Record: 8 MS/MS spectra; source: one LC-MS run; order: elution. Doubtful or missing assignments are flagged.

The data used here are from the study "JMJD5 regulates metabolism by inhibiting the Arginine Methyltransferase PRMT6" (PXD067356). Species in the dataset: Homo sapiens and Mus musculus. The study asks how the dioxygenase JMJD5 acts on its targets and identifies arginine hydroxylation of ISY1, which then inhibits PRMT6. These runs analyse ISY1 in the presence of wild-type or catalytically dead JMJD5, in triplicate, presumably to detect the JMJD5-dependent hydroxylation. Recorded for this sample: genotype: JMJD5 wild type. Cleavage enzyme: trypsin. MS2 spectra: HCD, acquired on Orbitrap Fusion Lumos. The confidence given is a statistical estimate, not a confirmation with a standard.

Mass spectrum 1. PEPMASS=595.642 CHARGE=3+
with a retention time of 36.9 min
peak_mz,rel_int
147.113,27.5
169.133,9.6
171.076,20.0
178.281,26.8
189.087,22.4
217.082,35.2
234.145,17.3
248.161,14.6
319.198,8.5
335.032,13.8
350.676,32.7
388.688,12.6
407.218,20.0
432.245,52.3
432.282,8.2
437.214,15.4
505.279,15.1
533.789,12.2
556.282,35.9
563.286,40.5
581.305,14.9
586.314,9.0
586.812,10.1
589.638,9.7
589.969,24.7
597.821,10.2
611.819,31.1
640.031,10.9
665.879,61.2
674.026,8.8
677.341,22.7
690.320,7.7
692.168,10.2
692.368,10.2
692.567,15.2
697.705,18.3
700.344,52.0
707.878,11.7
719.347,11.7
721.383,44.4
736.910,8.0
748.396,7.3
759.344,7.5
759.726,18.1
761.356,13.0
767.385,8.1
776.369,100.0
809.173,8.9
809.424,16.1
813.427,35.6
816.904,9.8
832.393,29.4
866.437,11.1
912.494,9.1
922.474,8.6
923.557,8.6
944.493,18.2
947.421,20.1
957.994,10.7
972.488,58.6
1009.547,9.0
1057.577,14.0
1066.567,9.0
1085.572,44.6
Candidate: [Carbamyl]-LRNEYGPVLHMPTSK [likely]
Peaks accounted for: {"y(1)": 147.113, "int. TS-H2O": 171.076, "int. TS": 189.087, "y(2)": 234.145, "y(6)²⁺": 350.676, "b(6)²⁺": 388.688, "y(7)²⁺": 407.218, "y(4)": 432.245, "b(7)²⁺": 437.214, "y(9)²⁺": 505.279, "y(10)²⁺": 533.789, "b(4)": 556.282, "y(5)": 563.286, "p-H2O³⁺": 589.638, "p-NH3³⁺": 589.969, "b(10)²⁺": 611.819, "b(11)²⁺": 677.341, "y(6)": 700.344, "b(5)": 719.347, "b(6)-NH3": 759.344, "b(13)-H2O²⁺": 767.385, "b(6)": 776.369, "y(7)": 813.427, "y(8)": 912.494, "a(8)": 944.493, "b(8)": 972.488, "y(9)": 1009.547, "a(9)": 1057.577, "y(10)": 1066.567, "b(9)": 1085.572}

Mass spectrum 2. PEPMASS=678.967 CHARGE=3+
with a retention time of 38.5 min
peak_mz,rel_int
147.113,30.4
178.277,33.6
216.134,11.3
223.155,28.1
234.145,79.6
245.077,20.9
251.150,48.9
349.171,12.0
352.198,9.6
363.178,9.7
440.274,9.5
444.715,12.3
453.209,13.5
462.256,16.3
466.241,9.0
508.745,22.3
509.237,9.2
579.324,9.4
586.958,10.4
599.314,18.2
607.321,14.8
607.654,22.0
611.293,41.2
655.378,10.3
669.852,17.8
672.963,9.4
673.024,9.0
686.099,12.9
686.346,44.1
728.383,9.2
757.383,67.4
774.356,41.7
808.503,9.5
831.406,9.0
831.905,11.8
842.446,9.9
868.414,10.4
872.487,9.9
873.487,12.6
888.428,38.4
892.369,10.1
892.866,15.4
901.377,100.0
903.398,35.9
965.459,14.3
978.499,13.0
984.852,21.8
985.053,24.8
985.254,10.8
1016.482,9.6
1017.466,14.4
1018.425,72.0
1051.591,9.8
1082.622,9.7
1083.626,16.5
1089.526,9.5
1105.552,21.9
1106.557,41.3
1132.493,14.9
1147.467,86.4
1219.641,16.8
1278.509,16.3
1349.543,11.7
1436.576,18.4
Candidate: [Carbamyl]-YRTFYEDEMASHLDSK [likely]
Peaks accounted for: {"y(1)": 147.113, "y(2)-H2O": 216.134, "int. HL-CO": 223.155, "y(2)": 234.145, "int. ED": 245.077, "int. HL": 251.150, "y(3)": 349.171, "b(2)": 363.178, "y(8)²⁺": 444.715, "int. SHLD": 453.209, "y(4)": 462.256, "y(9)²⁺": 509.237, "y(5)": 599.314, "b(4)": 611.293, "p-H2O³⁺": 672.963, "y(6)": 686.346, "y(7)": 757.383, "b(5)": 774.356, "y(8)": 888.428, "b(14)-H2O²⁺": 892.369, "b(14)-NH3²⁺": 892.866, "b(14)²⁺": 901.377, "b(6)": 903.398, "y(9)": 1017.466, "b(7)": 1018.425, "y(10)": 1132.493, "b(8)": 1147.467, "b(9)": 1278.509, "b(10)": 1349.543, "b(11)": 1436.576}

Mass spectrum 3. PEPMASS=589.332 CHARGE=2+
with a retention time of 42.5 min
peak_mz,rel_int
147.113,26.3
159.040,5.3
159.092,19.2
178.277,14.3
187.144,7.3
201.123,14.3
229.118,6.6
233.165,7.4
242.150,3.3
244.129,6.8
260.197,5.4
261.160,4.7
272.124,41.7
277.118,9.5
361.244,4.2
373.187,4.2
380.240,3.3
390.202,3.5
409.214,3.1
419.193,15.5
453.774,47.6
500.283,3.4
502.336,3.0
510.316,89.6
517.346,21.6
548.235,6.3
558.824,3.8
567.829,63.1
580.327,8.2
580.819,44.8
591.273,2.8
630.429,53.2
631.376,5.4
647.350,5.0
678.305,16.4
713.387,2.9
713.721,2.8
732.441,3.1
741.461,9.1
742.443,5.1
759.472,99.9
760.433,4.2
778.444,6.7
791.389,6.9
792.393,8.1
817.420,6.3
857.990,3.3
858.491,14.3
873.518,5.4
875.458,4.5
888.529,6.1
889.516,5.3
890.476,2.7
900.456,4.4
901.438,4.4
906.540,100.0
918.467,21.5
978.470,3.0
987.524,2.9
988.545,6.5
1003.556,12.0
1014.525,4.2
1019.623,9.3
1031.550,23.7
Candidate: [Carbamyl]-DLFEIRTIK [very likely]
Peaks accounted for: {"y(1)": 147.113, "b(1)": 159.040, "int. LF-CO": 233.165, "a(2)": 244.129, "y(2)": 260.197, "int. LF": 261.160, "b(2)": 272.124, "int. FE": 277.118, "y(3)": 361.244, "y(6)²⁺": 380.240, "int. LFE": 390.202, "b(6)²⁺": 409.214, "b(3)": 419.193, "y(7)²⁺": 453.774, "int. EIRT": 500.283, "y(8)²⁺": 510.316, "y(4)": 517.346, "b(4)": 548.235, "p-H2O²⁺": 580.327, "p-NH3²⁺": 580.819, "y(5)": 630.429, "y(6)-H2O": 741.461, "y(6)-NH3": 742.443, "y(6)": 759.472, "b(6)": 817.420, "y(7)-H2O": 888.529, "y(7)-NH3": 889.516, "a(7)": 890.476, "b(7)-H2O": 900.456, "b(7)-NH3": 901.438, "y(7)": 906.540, "b(7)": 918.467, "a(8)": 1003.556, "b(8)-NH3": 1014.525, "y(8)": 1019.623, "b(8)": 1031.550}

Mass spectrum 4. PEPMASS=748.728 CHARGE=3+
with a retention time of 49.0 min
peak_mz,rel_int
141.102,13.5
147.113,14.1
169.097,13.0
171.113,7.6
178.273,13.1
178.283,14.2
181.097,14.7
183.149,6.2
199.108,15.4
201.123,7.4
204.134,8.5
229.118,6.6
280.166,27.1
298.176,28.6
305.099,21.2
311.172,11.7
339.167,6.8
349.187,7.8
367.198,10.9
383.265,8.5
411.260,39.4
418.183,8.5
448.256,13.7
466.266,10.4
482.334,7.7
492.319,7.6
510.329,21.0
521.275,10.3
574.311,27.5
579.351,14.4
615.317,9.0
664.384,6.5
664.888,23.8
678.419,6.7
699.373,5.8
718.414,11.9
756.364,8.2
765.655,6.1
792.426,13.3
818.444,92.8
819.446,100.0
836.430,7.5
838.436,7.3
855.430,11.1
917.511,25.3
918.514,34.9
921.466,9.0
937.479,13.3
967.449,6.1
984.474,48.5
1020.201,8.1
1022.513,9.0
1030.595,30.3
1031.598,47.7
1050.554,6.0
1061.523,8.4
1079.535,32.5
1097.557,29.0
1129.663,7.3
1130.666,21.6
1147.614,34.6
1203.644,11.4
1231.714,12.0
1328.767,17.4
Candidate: [Carbamyl]-QEVREAVELPLTHFELYK [long shot]
Peaks accounted for: {"y(1)": 147.113, "y(9)²⁺": 574.311, "y(5)": 699.373, "b(6)": 756.364, "y(6)": 836.430, "b(7)": 855.430, "y(7)": 937.479, "b(8)-NH3": 967.449, "b(8)": 984.474, "y(8)": 1050.554, "b(9)": 1097.557, "y(9)": 1147.614}

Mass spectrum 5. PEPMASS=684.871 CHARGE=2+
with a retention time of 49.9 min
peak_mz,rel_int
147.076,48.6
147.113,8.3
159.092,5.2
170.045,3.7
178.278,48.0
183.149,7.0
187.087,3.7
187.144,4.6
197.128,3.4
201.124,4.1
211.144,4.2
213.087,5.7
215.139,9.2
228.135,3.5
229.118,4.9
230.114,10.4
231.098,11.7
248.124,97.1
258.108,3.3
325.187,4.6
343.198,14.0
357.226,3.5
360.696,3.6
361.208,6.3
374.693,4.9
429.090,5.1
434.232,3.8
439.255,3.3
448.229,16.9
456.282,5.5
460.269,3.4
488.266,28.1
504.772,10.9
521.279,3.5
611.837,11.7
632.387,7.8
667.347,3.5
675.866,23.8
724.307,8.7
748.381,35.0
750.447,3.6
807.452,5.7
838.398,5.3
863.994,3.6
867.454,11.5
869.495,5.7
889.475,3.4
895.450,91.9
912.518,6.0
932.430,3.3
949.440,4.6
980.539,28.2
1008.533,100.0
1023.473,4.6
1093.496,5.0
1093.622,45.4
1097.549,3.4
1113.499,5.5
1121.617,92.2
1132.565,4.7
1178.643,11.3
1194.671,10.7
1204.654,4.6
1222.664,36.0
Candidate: RSLMPYFLLTQ [near certain]
Peaks accounted for: {"y(1)": 147.076, "int. LT-CO": 187.144, "int. LT-H2O": 197.128, "int. SL": 201.124, "int. LT": 215.139, "y(2)-H2O": 230.114, "y(2)-NH3": 231.098, "y(2)": 248.124, "y(3)-H2O": 343.198, "b(3)": 357.226, "y(3)": 361.208, "b(6)²⁺": 374.693, "b(7)²⁺": 448.229, "y(4)-H2O": 456.282, "a(4)": 460.269, "b(4)": 488.266, "b(8)²⁺": 504.772, "int. PYFL": 521.279, "b(10)²⁺": 611.837, "p-H2O²⁺": 675.866, "b(6)": 748.381, "a(7)": 867.454, "b(7)": 895.450, "a(8)": 980.539, "b(8)": 1008.533, "a(9)": 1093.622, "b(9)": 1121.617, "a(10)": 1194.671, "b(10)-H2O": 1204.654, "b(10)": 1222.664}

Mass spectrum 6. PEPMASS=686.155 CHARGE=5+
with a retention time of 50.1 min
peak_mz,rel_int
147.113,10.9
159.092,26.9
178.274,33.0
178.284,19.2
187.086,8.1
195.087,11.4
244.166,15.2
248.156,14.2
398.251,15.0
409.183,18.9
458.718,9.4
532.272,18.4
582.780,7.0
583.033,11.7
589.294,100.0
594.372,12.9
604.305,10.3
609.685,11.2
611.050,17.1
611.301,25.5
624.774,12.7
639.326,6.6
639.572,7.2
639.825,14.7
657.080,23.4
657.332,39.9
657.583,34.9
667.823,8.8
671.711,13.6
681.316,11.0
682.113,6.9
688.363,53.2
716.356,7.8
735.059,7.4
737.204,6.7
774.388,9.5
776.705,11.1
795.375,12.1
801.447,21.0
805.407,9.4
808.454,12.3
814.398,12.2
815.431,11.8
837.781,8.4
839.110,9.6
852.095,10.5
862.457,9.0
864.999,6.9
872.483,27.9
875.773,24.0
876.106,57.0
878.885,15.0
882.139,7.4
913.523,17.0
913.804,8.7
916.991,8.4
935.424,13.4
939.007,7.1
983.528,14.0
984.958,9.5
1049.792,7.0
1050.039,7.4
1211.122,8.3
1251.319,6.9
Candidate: GHLDHEQVGSMGLVEMLHRSNLLALVGGGSSPK as its M+1 isotope [near certain]
Peaks accounted for: {"y(1)": 147.113, "b(2)": 195.087, "y(2)": 244.166, "b(7)²⁺": 409.183, "b(8)²⁺": 458.718, "y(6)": 532.272, "y(7)": 589.294, "b(12)²⁺": 624.774, "b(13)²⁺": 681.316, "y(8)": 688.363, "b(21)³⁺": 776.705, "b(15)²⁺": 795.375, "y(9)": 801.447, "b(22)³⁺": 814.398, "b(23)³⁺": 852.095, "y(10)": 872.483, "b(24)³⁺": 875.773, "b(24)³⁺+i": 876.106, "y(19)²⁺": 983.528}

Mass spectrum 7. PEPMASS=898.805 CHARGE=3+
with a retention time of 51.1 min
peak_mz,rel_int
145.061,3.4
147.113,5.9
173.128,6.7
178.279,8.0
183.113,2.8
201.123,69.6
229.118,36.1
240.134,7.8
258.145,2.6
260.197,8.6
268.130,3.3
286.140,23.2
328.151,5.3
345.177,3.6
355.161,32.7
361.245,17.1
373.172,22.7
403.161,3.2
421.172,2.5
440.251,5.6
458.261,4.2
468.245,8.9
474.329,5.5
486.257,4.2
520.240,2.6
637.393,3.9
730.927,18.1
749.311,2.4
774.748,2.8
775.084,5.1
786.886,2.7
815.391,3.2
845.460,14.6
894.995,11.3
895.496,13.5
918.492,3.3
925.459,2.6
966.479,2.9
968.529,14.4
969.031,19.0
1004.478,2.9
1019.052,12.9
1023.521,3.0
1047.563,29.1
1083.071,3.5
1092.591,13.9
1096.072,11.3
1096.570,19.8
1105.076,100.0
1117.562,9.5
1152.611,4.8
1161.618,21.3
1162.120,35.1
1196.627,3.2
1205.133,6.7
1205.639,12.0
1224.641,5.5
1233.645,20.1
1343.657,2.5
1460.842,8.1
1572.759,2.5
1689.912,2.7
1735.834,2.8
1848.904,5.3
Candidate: DLGSLN[Deamidated]GTFVNDVRIPEQTYITLK [near certain]
Peaks accounted for: {"int. GS": 145.061, "y(1)": 147.113, "a(2)": 201.123, "b(2)": 229.118, "a(3)": 258.145, "y(2)": 260.197, "b(3)-H2O": 268.130, "b(3)": 286.140, "a(4)": 345.177, "b(4)-H2O": 355.161, "y(3)": 361.245, "b(4)": 373.172, "int. N[Deamidated]GTF": 421.172, "a(5)": 458.261, "b(5)-H2O": 468.245, "y(4)": 474.329, "b(5)": 486.257, "y(5)": 637.393, "y(12)²⁺": 730.927, "y(14)²⁺": 845.460, "y(15)²⁺": 894.995, "y(15)²⁺+i": 895.496, "y(16)²⁺": 968.529, "y(16)²⁺+i": 969.031, "y(17)²⁺": 1019.052, "y(18)²⁺": 1047.563, "y(9)": 1092.591, "y(19)-H2O²⁺": 1096.072, "y(19)-NH3²⁺": 1096.570, "y(19)²⁺": 1105.076, "y(20)-H2O²⁺": 1152.611, "y(20)²⁺": 1161.618, "y(20)²⁺+i": 1162.120, "y(21)-NH3²⁺": 1196.627, "y(21)²⁺": 1205.133, "y(21)²⁺+i": 1205.639, "y(22)-H2O²⁺": 1224.641, "y(22)²⁺": 1233.645, "y(12)": 1460.842, "y(14)": 1689.912}

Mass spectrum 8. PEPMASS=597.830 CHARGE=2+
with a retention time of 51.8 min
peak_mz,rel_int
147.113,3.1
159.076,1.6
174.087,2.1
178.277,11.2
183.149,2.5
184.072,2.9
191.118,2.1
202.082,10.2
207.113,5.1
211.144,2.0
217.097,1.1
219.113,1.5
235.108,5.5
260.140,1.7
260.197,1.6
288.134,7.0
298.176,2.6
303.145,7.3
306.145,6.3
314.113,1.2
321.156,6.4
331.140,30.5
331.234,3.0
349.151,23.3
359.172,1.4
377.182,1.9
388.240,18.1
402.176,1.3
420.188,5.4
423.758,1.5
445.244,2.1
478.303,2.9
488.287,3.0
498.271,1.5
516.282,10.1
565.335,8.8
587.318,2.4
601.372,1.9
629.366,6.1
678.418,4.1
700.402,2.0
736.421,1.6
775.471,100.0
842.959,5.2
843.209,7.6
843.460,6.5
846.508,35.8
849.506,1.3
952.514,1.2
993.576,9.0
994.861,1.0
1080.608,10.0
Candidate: [Carbamyl]-ASFAPISFAIK [very likely]
Peaks accounted for: {"y(1)": 147.113, "a(2)": 174.087, "int. PI-CO": 183.149, "b(2)-H2O": 184.072, "int. FA-CO": 191.118, "b(2)": 202.082, "int. SF-CO": 207.113, "int. PI": 211.144, "int. SF-H2O": 217.097, "int. FA": 219.113, "int. SF": 235.108, "y(2)": 260.197, "int. SFA-H2O": 288.134, "int. PIS": 298.176, "int. SFA": 306.145, "a(3)": 321.156, "b(3)-H2O": 331.140, "y(3)": 331.234, "b(3)": 349.151, "y(7)²⁺": 388.240, "b(4)-H2O": 402.176, "b(4)": 420.188, "y(8)²⁺": 423.758, "int. PISF": 445.244, "y(4)": 478.303, "y(9)-H2O²⁺": 488.287, "int. PISFA": 516.282, "y(5)": 565.335, "int. PISFAI": 629.366, "y(6)": 678.418, "y(7)": 775.471, "y(8)": 846.508, "y(9)": 993.576, "y(10)": 1080.608}